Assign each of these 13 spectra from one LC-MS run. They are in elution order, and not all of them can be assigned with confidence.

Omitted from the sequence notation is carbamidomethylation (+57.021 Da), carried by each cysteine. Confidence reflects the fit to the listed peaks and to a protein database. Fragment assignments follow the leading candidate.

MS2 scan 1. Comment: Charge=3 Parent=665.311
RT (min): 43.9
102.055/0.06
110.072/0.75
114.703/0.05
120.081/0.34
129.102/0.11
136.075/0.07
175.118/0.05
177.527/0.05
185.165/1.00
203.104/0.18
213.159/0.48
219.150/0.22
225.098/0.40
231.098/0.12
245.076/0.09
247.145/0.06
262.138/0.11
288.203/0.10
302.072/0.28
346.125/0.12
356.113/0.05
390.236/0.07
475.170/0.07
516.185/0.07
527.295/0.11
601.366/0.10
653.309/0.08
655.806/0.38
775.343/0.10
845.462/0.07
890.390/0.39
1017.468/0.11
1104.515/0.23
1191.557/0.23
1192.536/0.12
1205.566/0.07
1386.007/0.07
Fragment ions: 102.055 -> Imm-E | 110.072 -> Imm-H | 120.081 -> Imm-F | 129.102 -> y(1)-18 | 185.165 -> a(2) | 203.104 -> int TE-28 | 213.159 -> b(2) | 231.098 -> int TE | 245.076 -> int ED | 262.138 -> y(2) | 346.125 -> int TED | 390.236 -> y(3) | 475.170 -> int TEDE | 527.295 -> y(4) | 653.309 -> y(11)^2+ | 775.343 -> y(13)^2+ | 890.390 -> y(15)^2+
Match: LVTEDETSDFDNVHKDK as its M+2 isotope
P(correct): 90%
Lower-ranked matches: none found
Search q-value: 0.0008; Order not fixed by the main ion series: L1-V2, T3-E4, D5-E6, T7-V13, D16-K17

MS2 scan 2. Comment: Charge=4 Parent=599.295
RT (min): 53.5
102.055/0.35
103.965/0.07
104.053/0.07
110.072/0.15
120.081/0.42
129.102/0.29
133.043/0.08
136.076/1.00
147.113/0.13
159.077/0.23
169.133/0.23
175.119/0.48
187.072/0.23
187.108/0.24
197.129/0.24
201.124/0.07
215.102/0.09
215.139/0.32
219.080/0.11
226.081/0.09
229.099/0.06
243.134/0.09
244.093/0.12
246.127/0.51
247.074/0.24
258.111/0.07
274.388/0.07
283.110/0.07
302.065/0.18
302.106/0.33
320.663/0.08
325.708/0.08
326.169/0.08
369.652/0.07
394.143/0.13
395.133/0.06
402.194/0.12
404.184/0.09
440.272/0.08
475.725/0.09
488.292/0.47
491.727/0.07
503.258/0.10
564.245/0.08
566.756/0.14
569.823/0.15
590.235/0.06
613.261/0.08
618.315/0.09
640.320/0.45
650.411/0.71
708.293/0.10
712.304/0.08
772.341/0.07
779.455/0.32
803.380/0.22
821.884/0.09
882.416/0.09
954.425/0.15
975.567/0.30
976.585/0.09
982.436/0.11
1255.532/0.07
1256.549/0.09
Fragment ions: 102.055 -> Imm-E | 110.072 -> Imm-H | 133.043 -> a(1) | 136.076 -> Imm-Y | 175.119 -> y(1) | 246.127 -> a(2) | 325.708 -> y(5)^2+ | 326.169 -> int PVE | 369.652 -> b(6)-18^2+ | 440.272 -> y(3) | 488.292 -> y(8)^2+ | 564.245 -> b(9)^2+ | 569.823 -> y(9)^2+ | 650.411 -> y(5) | 779.455 -> y(6) | 975.567 -> y(8) | 1255.532 -> b(10)
Match: CIEEHSLEEQYPVEPLHKR as its M+1 isotope
P(correct): 90%
Lower-ranked matches: none found
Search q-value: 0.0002; Order not fixed by the main ion series: C1-E9, P12-V13, P15-L16, H17-K18

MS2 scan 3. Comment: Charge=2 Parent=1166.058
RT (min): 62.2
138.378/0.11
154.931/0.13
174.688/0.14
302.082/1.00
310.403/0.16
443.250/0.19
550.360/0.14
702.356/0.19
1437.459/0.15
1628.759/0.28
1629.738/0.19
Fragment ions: 443.250 -> b(4) | 702.356 -> b(6) | 1628.759 -> y(14)
Match: VTIEMQPDPEKATQEEVEEK as its M+1 isotope
P(correct): 60%
Lower-ranked matches: none found

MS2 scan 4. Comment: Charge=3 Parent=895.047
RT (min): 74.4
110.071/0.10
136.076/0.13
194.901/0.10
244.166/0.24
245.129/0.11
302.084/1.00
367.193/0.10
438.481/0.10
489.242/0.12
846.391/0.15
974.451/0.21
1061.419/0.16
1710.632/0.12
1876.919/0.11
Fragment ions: 110.071 -> Imm-H | 136.076 -> Imm-Y | 245.129 -> y(4)^2+ | 489.242 -> y(4) | 846.391 -> y(7) | 974.451 -> y(8) | 1061.419 -> b(9)
Match: NHGQAEYTCPNCYIQEVEQGER as its M+1 isotope
P(correct): 55%
Lower-ranked matches: none found

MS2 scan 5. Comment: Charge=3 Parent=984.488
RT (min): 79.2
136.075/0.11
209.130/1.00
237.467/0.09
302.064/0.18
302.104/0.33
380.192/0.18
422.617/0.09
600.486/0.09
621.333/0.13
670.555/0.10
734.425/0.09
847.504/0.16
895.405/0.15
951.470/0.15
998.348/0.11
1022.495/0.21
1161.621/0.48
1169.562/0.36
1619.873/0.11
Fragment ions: 136.075 -> Imm-Y | 380.192 -> b(3) | 621.333 -> b(5) | 847.504 -> b(7) | 895.405 -> y(16)^2+ | 1022.495 -> y(9) | 1161.621 -> b(11) | 1169.562 -> y(10)
Match: IEHLQLLGEGAPSDASYFASTETEEKK as its M+1 isotope
P(correct): 90%
Lower-ranked matches: none found
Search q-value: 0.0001; Order not fixed by the main ion series: I1-H3, L4-Q5, G8-A11, P12-Y17, A19-K27

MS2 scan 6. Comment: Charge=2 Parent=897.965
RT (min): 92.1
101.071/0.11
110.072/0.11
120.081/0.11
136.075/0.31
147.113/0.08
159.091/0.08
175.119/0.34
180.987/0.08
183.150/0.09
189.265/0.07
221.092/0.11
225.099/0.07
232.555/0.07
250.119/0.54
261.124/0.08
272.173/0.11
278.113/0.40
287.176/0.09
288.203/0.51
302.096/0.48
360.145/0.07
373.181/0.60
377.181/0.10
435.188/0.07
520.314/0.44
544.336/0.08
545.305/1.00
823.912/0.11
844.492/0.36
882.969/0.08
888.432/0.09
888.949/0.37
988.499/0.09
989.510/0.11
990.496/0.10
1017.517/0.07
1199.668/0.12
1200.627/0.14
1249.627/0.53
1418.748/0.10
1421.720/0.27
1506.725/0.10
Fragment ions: 101.071 -> Imm-Q | 136.075 -> Imm-Y | 159.091 -> Imm-W | 175.119 -> y(1) | 288.203 -> y(2) | 373.181 -> b(3) | 545.305 -> y(4) | 888.949 -> parent-17^2+ | 1249.627 -> b(10) | 1421.720 -> y(11) | 1506.725 -> b(12)
Match: RTDLWSVYLDQEIR as its M+1 isotope
P(correct): 50%
Lower-ranked matches: none found

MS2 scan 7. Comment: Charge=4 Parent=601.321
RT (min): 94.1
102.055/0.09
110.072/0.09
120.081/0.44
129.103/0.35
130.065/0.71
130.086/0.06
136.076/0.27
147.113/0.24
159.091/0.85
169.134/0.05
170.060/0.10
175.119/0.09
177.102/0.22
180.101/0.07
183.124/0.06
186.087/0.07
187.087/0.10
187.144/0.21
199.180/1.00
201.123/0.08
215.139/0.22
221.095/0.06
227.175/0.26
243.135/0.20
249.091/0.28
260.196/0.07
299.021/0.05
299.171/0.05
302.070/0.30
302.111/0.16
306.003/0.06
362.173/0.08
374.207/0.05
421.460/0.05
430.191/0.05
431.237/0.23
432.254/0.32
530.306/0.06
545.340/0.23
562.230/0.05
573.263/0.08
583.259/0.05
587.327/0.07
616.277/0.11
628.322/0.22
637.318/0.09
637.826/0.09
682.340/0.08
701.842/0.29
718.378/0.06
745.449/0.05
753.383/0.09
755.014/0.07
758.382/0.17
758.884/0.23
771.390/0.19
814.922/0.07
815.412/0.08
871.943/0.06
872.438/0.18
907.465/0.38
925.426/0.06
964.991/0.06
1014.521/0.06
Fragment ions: 102.055 -> Imm-E | 110.072 -> Imm-H | 120.081 -> Imm-F | 129.103 -> y(1)-18 | 130.086 -> y(1)-17 | 147.113 -> y(1) | 199.180 -> a(2) | 227.175 -> b(2) | 260.196 -> y(2) | 299.171 -> int LAN | 362.173 -> int IM[+15.9949]T | 374.207 -> b(3) | 637.318 -> y(10)^2+ | 701.842 -> y(11)^2+ | 758.382 -> y(12)^2+ | 758.884 -> y(12)^2+ isotope | 814.922 -> y(13)^2+ | 871.943 -> y(14)^2+ | 872.438 -> y(14)^2+ isotope | 907.465 -> y(15)^2+ | 1014.521 -> y(17)^2+
Match: LIM[+15.9949]TLANLIEHSNDRQEFLK as its M+1 isotope
P(correct): 99%
Lower-ranked matches: none found
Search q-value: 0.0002; Order not fixed by the main ion series: T4-L5, H11-F18

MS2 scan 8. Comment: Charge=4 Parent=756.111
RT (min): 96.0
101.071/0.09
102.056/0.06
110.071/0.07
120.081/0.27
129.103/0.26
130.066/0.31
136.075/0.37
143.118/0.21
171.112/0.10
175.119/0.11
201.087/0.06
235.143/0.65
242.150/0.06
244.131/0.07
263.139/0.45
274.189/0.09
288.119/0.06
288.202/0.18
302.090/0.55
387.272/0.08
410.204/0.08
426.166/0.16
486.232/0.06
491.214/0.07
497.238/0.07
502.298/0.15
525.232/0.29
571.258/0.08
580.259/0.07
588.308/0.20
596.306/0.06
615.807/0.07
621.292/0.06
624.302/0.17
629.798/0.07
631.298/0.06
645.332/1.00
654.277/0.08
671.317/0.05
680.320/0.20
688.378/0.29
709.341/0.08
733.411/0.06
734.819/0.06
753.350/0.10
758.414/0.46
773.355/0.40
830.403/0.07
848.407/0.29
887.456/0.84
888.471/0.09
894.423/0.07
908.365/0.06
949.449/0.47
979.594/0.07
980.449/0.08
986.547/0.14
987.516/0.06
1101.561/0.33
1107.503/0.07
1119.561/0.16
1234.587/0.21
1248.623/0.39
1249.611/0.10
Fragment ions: 101.071 -> Imm-Q | 102.056 -> Imm-E | 110.071 -> Imm-H | 136.075 -> Imm-Y | 175.119 -> y(1) | 288.119 -> int TGE | 288.202 -> y(2) | 387.272 -> y(3) | 502.298 -> y(4) | 571.258 -> b(10)-18^2+ | 580.259 -> b(10)^2+ | 629.798 -> b(11)^2+ | 671.317 -> b(12)-18^2+ | 680.320 -> b(12)^2+ | 688.378 -> y(5) | 773.355 -> b(14)^2+ | 830.403 -> y(6)-18 | 848.407 -> y(6) | 949.449 -> y(7) | 1101.561 -> y(9)-18 | 1119.561 -> y(9) | 1234.587 -> y(10)
Match: YSHVM[+15.9949]HISSTVTGELQDGLTCWDVLR as its M+1 isotope
P(correct): 85%
Lower-ranked matches: YSHVM[+15.9949]HISSTVTGELQ[+0.9840]DGLTCWDVLR [10%]
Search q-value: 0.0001; Order not fixed by the main ion series: Y1-T10, G13-E14, L15-Q16, G18-L19

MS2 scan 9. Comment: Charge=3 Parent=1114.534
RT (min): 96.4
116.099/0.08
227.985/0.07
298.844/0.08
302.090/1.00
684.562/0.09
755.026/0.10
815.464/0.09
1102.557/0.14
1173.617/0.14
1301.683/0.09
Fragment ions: 815.464 -> y(7) | 1102.557 -> y(10) | 1173.617 -> y(11) | 1301.683 -> y(12)
Match: AAYAELQM[+15.9949]AQRPYDN[+0.9840]DAIQAADTAVVEELR as its M+2 isotope
P(correct): 30%
Lower-ranked matches: AAYAELQ[+0.9840]M[+15.9949]AQRPYDNDAIQAADTAVVEELR as its M+2 isotope [10%]; AAYAELQM[+15.9949]AQ[+0.9840]RPYDNDAIQAADTAVVEELR as its M+2 isotope [10%]; AAYAELQM[+15.9949]AQRPYDNDAIQAADTAVVEELR as its M+3 isotope [10%]

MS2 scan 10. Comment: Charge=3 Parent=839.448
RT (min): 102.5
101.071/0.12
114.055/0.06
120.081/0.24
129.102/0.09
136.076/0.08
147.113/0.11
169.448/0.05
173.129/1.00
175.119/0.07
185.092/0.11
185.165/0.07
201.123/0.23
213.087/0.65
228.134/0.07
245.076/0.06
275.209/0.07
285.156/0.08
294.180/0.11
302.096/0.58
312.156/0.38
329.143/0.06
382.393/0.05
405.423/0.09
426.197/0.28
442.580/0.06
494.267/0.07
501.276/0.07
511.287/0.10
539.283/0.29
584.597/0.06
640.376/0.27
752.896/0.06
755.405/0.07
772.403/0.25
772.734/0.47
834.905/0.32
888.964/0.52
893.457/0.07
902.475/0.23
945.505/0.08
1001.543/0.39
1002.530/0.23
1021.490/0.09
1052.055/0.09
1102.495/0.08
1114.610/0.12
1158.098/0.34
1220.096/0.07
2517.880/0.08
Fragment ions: 120.081 -> Imm-F | 129.102 -> y(1)-18 | 136.076 -> Imm-Y | 147.113 -> y(1) | 173.129 -> a(2) | 185.092 -> int PD-28 | 201.123 -> b(2) | 213.087 -> int PD | 228.134 -> int NL | 275.209 -> y(2) | 285.156 -> int NLG | 312.156 -> int PDV | 426.197 -> int PDVN | 494.267 -> b(5)-18 | 501.276 -> y(8)^2+ | 539.283 -> int PDVNL | 640.376 -> y(5) | 755.405 -> y(6) | 772.403 -> y(20)^3+ | 772.734 -> y(20)^3+ isotope | 888.964 -> y(15)^2+ | 902.475 -> y(7) | 945.505 -> y(16)^2+ | 1001.543 -> y(8) | 1002.530 -> y(17)^2+ | 1052.055 -> y(18)^2+ | 1158.098 -> y(20)^2+
Match: SLPDVNLGLYDDVIVFDHVEKK as its M+1 isotope
P(correct): 90%
Lower-ranked matches: none found
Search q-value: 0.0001; Order not fixed by the main ion series: S1-L2, P3-D4, G8-I14, H18-E20

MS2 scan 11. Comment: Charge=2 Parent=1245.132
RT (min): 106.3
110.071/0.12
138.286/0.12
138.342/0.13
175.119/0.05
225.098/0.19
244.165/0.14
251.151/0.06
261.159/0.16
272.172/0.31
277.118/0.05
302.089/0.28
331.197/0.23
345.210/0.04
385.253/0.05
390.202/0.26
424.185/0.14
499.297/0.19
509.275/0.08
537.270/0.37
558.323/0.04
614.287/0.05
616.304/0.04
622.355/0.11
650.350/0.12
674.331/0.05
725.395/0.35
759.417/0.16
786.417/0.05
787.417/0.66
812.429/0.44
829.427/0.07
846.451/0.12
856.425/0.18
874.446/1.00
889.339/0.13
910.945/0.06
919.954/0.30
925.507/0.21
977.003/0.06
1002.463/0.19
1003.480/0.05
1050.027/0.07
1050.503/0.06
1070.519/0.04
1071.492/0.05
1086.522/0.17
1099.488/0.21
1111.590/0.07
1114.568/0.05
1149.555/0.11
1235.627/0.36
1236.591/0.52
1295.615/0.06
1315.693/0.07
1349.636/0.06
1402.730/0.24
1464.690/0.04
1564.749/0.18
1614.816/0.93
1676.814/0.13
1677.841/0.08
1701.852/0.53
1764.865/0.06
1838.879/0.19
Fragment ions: 110.071 -> Imm-H | 175.119 -> y(1) | 225.098 -> int HS | 251.151 -> int LH | 261.159 -> b(2) | 272.172 -> y(2) | 277.118 -> int FE | 385.253 -> y(3) | 390.202 -> b(3) | 424.185 -> int FEF | 499.297 -> y(4) | 509.275 -> a(4) | 537.270 -> b(4) | 622.355 -> a(5) | 650.350 -> b(5) | 725.395 -> y(6) | 759.417 -> a(6) | 787.417 -> b(6) | 812.429 -> y(7) | 846.451 -> a(7) | 856.425 -> b(7)-18 | 874.446 -> b(7) | 910.945 -> y(17)-18^2+ | 919.954 -> y(17)^2+ | 925.507 -> y(8) | 1050.027 -> y(19)^2+ | 1086.522 -> b(9) | 1111.590 -> y(10) | 1114.568 -> y(20)^2+ | 1235.627 -> parent-18^2+ | 1315.693 -> y(12) | 1402.730 -> y(13) | 1464.690 -> b(13) | 1614.816 -> y(15) | 1676.814 -> b(15) | 1701.852 -> y(16) | 1838.879 -> y(17)
Match: IFEFLHSPDSGFSVISPENLPR as its M+1 isotope
P(correct): 99%
Lower-ranked matches: none found
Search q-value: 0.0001; Order not fixed by the main ion series: I1-F2, P8-D9, G11-F12, P17-E18

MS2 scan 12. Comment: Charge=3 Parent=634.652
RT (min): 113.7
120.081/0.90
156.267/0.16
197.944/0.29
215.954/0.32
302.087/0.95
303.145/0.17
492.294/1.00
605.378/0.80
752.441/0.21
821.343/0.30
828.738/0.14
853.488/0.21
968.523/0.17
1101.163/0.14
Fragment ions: 120.081 -> Imm-F | 303.145 -> b(2)-17 | 492.294 -> y(4) | 605.378 -> y(5) | 752.441 -> y(6) | 821.343 -> b(7) | 853.488 -> y(7) | 968.523 -> y(8)
Match: YRPSDDSLDTFLGFLR
P(correct): 90%
Lower-ranked matches: none found
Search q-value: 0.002; Specificity: one end was not made by the enzyme; Order not fixed by the main ion series: Y1-S7, G13-R16

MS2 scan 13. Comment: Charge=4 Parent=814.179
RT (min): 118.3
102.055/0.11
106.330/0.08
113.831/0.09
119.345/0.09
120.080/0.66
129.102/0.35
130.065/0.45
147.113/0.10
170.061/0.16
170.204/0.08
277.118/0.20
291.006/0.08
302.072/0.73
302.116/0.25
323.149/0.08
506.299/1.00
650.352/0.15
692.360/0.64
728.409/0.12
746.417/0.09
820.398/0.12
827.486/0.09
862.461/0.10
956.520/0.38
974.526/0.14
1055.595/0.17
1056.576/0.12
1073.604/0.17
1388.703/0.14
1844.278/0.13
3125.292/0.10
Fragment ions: 102.055 -> a(1) | 120.080 -> Imm-F | 129.102 -> y(1)-18 | 147.113 -> y(1) | 277.118 -> int FE | 506.299 -> y(4) | 692.360 -> y(6) | 728.409 -> b(7)-18 | 746.417 -> b(7) | 827.486 -> b(8)-18 | 862.461 -> y(8) | 956.520 -> b(9)-18 | 974.526 -> b(9) | 1055.595 -> b(10)-18 | 1073.604 -> b(10) | 1388.703 -> y(13)
Match: EPVAHVLVEVFEASDLKPSDLNGLADPYVK as its M+2 isotope
P(correct): 90%
Lower-ranked matches: none found
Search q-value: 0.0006; Order not fixed by the main ion series: E1-L7, V8-E9, F11-K17, P18-N22, G23-L24, A25-D26, P27-V29

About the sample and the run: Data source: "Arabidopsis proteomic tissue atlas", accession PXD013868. This one is from Arabidopsis thaliana. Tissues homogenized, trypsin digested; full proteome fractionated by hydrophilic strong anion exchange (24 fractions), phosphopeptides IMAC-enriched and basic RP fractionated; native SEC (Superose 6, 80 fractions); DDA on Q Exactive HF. Conditions of this sample: strain: Columbia-0; genotype: wild type. Digestion of the proteins employed trypsin. Instrument: Q Exactive HF, HCD.